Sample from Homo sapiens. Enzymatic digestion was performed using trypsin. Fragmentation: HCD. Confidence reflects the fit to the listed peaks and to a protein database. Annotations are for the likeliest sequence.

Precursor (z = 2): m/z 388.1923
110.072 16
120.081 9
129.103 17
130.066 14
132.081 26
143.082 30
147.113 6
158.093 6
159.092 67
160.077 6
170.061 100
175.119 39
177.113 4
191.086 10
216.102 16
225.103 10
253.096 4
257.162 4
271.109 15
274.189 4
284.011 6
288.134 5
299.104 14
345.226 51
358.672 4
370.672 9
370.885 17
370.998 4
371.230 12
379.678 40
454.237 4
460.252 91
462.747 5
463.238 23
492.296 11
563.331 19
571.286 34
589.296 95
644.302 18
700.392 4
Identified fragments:
mz,ion
158.093,y1-NH3
159.092,W immonium
175.119,y1
257.162,y2-NH3
274.189,y2
288.134,a2
345.226,y3
379.678,precursor-NH3²⁺
460.252,y4
571.286,y5-H2O
589.296,y5
Top candidate: WEDAVR
How sure: 99%
PTMs: none
Monoisotopic mass: 774.3661 Da
Mass error: +5.1 ppm
Backbone bonds with an ion: 5 of 5
Organism: Homo sapiens
Order not shown by the fragments: none